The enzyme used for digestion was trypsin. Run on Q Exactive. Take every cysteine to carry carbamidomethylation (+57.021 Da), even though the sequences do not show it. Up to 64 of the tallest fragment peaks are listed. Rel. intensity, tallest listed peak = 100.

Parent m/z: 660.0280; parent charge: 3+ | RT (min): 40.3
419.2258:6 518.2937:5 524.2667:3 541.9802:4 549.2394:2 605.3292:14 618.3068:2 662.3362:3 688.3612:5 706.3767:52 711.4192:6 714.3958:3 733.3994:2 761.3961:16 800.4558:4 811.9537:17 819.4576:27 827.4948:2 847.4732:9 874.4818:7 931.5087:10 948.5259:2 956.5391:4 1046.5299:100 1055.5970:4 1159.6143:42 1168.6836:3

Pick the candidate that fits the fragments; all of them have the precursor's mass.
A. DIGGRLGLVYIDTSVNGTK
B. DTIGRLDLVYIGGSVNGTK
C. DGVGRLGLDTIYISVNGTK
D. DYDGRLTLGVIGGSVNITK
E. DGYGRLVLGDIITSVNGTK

DGYGRLVLGDIITSVNGTK, choice E.

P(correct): 0.99
Fragment ions:
mz,ion
419.2258,y4
518.2937,y5
549.2394,b5
605.3292,y6
662.3362,b6
688.3612,y7-H2O
706.3767,y7
733.3994,a7
761.3961,b7
819.4576,y8
874.4818,b8
931.5087,b9
1046.5299,b10
1159.6143,b11